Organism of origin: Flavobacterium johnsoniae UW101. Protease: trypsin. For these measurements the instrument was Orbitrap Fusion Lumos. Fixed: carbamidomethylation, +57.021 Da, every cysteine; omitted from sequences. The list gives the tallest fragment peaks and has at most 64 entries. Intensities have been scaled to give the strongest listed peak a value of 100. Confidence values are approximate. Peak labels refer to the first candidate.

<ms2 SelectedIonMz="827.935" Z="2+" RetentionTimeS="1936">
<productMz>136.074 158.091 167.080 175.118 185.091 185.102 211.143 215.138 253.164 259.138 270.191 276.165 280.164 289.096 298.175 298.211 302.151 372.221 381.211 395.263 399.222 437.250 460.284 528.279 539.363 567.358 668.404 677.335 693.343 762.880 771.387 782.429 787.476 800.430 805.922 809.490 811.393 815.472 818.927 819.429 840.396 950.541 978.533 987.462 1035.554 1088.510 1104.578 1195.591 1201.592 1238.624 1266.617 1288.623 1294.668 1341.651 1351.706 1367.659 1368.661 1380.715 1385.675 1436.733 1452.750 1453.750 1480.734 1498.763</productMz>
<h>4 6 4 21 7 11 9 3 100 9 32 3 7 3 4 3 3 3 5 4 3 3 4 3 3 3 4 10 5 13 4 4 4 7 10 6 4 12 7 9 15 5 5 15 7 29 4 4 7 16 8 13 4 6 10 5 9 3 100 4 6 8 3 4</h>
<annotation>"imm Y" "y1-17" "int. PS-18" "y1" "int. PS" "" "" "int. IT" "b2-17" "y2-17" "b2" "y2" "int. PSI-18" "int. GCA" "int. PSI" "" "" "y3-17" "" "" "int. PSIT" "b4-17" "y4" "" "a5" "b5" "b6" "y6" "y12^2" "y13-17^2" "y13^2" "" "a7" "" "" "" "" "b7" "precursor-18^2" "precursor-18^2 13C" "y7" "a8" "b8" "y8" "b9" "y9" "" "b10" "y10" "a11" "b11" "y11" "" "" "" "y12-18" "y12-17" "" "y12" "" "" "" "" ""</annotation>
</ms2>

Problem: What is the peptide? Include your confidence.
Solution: IRPSITFYGCALTR
Confidence: 99%

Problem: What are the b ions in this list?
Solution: b2, b5, b6, b7, b8, b9, b10 and b11.

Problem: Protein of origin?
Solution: Probable alpha-L-glutamate ligase (Fjoh_2582, A5FGR6), residues 228 to 241.

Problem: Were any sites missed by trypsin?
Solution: Zero.